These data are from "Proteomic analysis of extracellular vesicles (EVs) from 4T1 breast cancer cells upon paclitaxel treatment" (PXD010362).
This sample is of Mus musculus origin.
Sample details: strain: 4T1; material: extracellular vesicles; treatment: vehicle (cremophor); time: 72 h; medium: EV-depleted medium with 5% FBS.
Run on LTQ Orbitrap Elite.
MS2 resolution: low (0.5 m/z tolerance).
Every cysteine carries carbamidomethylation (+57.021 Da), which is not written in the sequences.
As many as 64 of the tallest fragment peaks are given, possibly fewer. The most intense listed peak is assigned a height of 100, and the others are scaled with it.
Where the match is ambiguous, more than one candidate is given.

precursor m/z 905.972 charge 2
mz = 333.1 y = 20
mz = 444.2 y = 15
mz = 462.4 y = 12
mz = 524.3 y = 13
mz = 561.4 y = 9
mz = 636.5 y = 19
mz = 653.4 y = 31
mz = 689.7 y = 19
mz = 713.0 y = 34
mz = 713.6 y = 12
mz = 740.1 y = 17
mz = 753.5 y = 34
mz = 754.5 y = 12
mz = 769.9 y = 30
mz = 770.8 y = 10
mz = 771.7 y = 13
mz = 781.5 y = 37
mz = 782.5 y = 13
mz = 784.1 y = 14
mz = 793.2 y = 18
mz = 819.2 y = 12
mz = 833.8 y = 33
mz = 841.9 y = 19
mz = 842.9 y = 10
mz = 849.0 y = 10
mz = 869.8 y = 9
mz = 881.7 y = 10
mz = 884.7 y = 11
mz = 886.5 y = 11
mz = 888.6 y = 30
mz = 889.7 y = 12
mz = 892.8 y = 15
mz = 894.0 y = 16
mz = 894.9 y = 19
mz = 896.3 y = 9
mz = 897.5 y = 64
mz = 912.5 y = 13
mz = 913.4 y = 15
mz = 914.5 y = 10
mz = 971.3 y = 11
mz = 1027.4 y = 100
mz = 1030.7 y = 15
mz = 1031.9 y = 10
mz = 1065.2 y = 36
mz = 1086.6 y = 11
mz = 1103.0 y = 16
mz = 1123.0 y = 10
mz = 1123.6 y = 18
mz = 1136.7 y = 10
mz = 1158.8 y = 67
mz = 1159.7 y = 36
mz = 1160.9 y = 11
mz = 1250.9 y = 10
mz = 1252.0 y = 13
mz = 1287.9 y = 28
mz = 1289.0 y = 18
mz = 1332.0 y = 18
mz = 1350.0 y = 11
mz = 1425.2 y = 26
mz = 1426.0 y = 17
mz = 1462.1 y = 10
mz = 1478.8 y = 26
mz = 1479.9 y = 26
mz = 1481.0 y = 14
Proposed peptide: CLIHEGAMPIKVEWK, secure
Modifications: only the fixed ones; Monoisotopic mass: 1809.9270 Da; Bonds covered: 10 of 14; Source protein: Basement membrane-specific heparan sulfate proteoglycan core protein (Hspg2, Q05793); Location: 2365-2379; Taxon: Mus musculus; Stretches of unproven order: C1-L2, G6-A7, P9-I10, W14-K15
Assigned peaks: 333.1 y2; 462.4 y3; 561.4 y4; 689.7 y5; 1030.7 y8; 1158.8 y10; 1287.9 y11; 713.0 y12^2; 769.9 y13^2; 524.3 b4; 653.4 b5; 781.5 b7; 912.5 b8; 1250.9 b11; 1350.0 b12; 1478.8 b13; 881.7 y7-H2O; 782.5 b7 isotope; 1031.9 y8 isotope; 1159.7 y10 isotope; 1289.0 y11 isotope; 1479.9 b13 isotope